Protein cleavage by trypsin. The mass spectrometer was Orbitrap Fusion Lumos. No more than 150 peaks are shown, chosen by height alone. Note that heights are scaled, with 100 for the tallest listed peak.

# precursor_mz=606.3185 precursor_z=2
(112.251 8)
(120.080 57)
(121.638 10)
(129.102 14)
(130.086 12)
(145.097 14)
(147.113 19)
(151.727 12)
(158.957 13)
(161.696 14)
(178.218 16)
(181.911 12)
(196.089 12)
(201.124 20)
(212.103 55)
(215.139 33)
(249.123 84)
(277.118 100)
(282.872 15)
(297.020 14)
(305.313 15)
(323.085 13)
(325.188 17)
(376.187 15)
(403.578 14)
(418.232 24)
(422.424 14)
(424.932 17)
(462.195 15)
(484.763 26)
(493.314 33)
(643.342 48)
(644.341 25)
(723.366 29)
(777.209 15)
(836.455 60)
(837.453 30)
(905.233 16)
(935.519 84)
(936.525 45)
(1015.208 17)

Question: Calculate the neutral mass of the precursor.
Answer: 1210.622 Da. Working: subtract the proton mass 1.00728 from the m/z, then multiply by 2.

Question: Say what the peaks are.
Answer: 277.118 (b2), 249.123 (a2), 935.519 (y8), 836.455 (y7), 120.080 (imm(F)), 936.525 (y8 iso1), 493.314 (y4), 837.453 (y7 iso1), 723.366 (y6), 147.113 (y1), 376.187 (b3), 129.102 (y1-H2O), 130.086 (y1-NH3)

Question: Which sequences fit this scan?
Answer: FEVLDDKAFK
Conf.: 99%